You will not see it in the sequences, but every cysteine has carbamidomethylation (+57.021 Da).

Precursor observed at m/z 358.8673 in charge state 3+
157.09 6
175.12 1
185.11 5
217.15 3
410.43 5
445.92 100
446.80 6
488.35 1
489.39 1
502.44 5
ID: ALAFHNFVR [98%]
Formula: C51H75N15O11; Theoretical neutral mass: 1073.5770 Da; Share of listed intensity explained: 87%; Bond coverage: 4 of 8; Source protein: Cysteine--tRNA ligase (cysS, Q6MKR7); Position in protein: 393-401; Species: Bdellovibrio bacteriovorus
Fragment assignments: 175.12 [y1]; 185.11 [b2]; 410.43 [y6^2]; 445.92 [y7^2]; 502.44 [y8^2]

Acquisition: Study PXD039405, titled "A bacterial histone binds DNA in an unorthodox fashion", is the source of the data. Sample conditions: organism: Bdellovibrio bacteriovorus; material: cells; extract: sucrose gradient top fraction (soluble cytosolic proteins); method: LTQ Orbitrap Velos, CID, 120 min stepped gradient. The protein sample was treated with trypsin for digestion. Fragmentation mode: CID. Low-resolution MS/MS; allow 0.5 m/z on fragment masses.